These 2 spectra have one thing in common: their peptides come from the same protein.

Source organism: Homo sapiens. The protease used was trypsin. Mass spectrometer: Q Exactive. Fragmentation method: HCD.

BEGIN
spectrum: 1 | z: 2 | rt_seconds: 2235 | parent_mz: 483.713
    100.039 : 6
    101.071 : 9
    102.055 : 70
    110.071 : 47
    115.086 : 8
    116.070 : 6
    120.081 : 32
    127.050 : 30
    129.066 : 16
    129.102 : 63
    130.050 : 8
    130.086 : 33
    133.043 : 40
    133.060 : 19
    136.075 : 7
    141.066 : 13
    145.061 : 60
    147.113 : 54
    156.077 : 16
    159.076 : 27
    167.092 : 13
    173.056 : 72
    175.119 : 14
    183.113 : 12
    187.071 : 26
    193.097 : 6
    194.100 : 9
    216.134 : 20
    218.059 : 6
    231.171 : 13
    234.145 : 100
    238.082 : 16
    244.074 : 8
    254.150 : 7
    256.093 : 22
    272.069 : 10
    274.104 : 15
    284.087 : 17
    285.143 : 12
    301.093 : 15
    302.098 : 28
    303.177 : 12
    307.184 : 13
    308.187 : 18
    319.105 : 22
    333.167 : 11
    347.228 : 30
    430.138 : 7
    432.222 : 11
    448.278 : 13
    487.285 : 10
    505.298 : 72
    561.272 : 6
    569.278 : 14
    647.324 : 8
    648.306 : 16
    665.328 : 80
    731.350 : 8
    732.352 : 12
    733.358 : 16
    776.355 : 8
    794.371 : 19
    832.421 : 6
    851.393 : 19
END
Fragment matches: 147.113 = y1 | 234.145 = y2 | 347.228 = y3 | 448.278 = y4 | 505.298 = y5 | 665.328 = y6 | 333.167 = y6²⁺ | 794.371 = y7 | 851.393 = y8 | 173.056 = b2 | 302.098 = b3 | 129.102 = y1-H2O | 130.086 = y1-NH3 | 216.134 = y2-H2O | 487.285 = y5-H2O | 647.324 = y6-H2O | 648.306 = y6-NH3 | 776.355 = y7-H2O | 284.087 = b3-H2O | 145.061 = a2 | 274.104 = a3 | 141.066 = internal GT-H2O | 159.076 = internal GT | 187.071 = internal GE | 218.059 = internal C(+57.02)G | 319.105 = internal C(+57.02)GT | 102.055 = immonium E | 133.043 = immonium C(cam)
Top candidate: DGEC(+57.02)GTLSK (high, 99%)

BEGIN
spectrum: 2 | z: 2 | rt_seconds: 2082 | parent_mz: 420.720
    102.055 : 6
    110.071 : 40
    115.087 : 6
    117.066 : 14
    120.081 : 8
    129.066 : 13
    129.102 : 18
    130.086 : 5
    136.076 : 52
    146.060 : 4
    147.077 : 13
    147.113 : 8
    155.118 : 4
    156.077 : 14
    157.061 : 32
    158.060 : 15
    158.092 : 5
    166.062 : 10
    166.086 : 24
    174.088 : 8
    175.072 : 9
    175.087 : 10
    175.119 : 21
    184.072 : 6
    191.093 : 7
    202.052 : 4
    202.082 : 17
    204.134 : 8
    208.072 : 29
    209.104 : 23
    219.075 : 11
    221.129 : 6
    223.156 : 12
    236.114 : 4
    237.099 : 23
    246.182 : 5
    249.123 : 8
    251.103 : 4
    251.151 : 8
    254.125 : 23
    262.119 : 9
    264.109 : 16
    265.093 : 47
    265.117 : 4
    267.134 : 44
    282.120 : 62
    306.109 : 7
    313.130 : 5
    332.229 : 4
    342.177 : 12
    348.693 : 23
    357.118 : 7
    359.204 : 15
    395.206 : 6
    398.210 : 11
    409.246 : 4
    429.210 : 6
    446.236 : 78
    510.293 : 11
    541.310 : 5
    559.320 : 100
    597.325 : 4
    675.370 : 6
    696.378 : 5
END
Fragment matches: 175.119 = y1 | 359.204 = y3 | 446.236 = y4 | 559.320 = y5 | 696.378 = y6 | 348.693 = y6²⁺ | 282.120 = b2 | 395.206 = b3 | 158.092 = y1-NH3 | 342.177 = y3-NH3 | 429.210 = y4-NH3 | 541.310 = y5-H2O | 264.109 = b2-H2O | 117.066 = a1 | 254.125 = a2 | 223.156 = internal HI-CO | 251.151 = internal HI | 110.071 = immonium H
Top candidate: (+57.02)-SHISPSR (fairly high, 85%)

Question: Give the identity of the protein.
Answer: Filaggrin-2 (FLG2, Q5D862).